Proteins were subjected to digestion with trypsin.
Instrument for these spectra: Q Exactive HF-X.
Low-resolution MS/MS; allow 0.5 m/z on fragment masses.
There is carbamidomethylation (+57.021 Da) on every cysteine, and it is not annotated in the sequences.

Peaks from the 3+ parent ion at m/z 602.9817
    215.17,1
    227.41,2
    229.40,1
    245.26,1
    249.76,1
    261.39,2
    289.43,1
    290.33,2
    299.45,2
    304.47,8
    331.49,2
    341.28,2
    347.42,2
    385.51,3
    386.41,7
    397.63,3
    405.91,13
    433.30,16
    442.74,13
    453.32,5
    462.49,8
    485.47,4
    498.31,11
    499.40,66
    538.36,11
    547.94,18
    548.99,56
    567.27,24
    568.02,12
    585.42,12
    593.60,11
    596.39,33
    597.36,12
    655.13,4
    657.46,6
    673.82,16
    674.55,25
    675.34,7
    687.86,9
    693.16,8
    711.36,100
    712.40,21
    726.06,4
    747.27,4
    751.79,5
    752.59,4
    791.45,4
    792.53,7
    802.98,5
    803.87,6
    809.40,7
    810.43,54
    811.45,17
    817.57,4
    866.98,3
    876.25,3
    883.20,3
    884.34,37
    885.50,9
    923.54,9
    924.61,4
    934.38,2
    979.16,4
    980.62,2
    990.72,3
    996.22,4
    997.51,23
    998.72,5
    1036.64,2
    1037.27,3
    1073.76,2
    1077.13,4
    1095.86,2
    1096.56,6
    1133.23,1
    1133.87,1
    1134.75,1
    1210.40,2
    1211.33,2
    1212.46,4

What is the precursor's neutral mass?
1805.923 Da, where the mass equals 3 times (m/z − 1.00728).

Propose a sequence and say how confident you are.
1. QGIDFLPLLVDYEER (99%)

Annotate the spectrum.
y5 711.36; b9++ 499.40; b10++ 548.99; y6 810.43; y4 596.39; b6 674.55; y9++ 567.27; b9 997.51; y5 iso1 712.40; y3 433.30; y6++ 405.91; b8++ 442.74; y4 iso1 597.36; b12++ 687.86; y7 923.54; y7++ 462.49; b6-NH3 657.46; y7-H2O++ 453.32; y7 iso1 924.61; y8 1036.64

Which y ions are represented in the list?
y3, y4, y5, y6, y7, y8 and y9.

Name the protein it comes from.
Polyribonucleotide nucleotidyltransferase (pnp, B1XJU0, Picosynechococcus sp.), residues 50 to 64.